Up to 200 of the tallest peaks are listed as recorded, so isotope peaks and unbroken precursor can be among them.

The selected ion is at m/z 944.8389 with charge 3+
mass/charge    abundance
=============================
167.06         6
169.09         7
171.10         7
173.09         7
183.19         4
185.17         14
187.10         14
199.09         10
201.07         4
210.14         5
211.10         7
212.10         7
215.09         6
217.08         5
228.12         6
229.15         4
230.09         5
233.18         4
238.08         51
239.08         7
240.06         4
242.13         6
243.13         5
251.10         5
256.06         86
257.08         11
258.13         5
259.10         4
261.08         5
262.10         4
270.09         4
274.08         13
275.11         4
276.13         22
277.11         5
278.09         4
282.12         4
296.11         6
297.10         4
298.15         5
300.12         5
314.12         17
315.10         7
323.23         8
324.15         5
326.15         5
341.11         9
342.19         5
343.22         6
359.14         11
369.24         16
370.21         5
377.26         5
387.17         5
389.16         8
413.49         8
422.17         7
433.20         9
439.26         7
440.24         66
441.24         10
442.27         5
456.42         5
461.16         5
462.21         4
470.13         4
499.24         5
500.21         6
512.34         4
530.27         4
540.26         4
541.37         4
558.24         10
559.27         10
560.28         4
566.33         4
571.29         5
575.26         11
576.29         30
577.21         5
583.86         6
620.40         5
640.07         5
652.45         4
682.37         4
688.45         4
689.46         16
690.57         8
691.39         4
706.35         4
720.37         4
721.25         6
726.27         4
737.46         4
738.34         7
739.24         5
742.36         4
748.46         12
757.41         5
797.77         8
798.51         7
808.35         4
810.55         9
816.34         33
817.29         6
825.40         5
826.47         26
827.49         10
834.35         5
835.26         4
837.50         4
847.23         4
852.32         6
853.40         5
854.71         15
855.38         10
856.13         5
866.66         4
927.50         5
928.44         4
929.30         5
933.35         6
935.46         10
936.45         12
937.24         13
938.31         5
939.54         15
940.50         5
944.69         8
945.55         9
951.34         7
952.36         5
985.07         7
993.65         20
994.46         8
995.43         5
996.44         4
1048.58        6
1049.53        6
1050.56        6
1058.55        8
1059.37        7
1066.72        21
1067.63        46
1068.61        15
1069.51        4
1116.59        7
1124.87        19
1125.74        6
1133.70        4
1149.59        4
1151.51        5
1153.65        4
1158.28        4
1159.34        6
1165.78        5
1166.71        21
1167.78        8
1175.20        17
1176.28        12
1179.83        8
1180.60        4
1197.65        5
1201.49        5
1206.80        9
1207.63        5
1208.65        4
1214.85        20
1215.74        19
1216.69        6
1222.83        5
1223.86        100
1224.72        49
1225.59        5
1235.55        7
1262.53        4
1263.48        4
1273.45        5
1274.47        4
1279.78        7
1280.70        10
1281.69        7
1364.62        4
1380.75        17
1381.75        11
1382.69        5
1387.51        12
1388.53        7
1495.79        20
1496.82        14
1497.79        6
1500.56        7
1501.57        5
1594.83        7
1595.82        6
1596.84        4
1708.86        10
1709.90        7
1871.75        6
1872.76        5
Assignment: ATTLPTDFNYNVDTLVQLHLK(+8.01)PGTR(+10.01)
Chance of being right: 0.99
Modifications: a heavy SILAC label on K21 and a heavy SILAC label on R25
Elemental formula: C114[13C]12H200N28[15N]6O39
Matched intensity: 44%
Bonds covered: 21 of 24
Species: Homo sapiens
Neutral mass: 2831.495 Da
Order taken from the database: A1-T2, D7-F8, G23-T24
Marked peaks:
m/z 185.17: y1
m/z 343.22: y3
m/z 440.24: y4
m/z 576.29: y5
m/z 689.46: y6
m/z 826.47: y7
m/z 939.54: y8
m/z 1067.63: y9
m/z 1166.71: y10
m/z 1279.78: y11
m/z 1380.75: y12
m/z 1495.79: y13
m/z 748.46: y13^2+
m/z 1594.83: y14
m/z 1708.86: y15
m/z 855.38: y15^2+
m/z 936.45: y16^2+
m/z 993.65: y17^2+
m/z 1124.87: y19^2+
m/z 1175.20: y20^2+
m/z 1223.86: y21^2+
m/z 816.34: y21^3+
m/z 173.09: b2
m/z 274.08: b3
m/z 387.17: b4
m/z 558.24: y5-H2O
m/z 559.27: y5-NH3
m/z 1214.85: y21-H2O^2+
m/z 256.06: b3-H2O
m/z 369.24: b4-H2O
m/z 1058.55: y18-NH3^2+ or y18-H2O^2+
m/z 370.21: b4-H2O isotope
m/z 441.24: y4 isotope
m/z 560.28: y5-NH3 isotope
m/z 577.21: y5 isotope
m/z 690.57: y6 isotope
m/z 827.49: y7 isotope
m/z 940.50: y8 isotope
m/z 1068.61: y9 isotope
m/z 1167.78: y10 isotope
m/z 1381.75: y12 isotope
m/z 1496.82: y13 isotope
m/z 1595.82: y14 isotope
m/z 1709.90: y15 isotope

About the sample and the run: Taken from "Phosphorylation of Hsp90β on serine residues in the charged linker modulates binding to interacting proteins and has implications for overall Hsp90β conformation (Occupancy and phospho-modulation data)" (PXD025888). The material is from Homo sapiens. Spectrometer: Orbitrap Fusion. Low-resolution MS/MS; allow 0.5 m/z on fragment masses.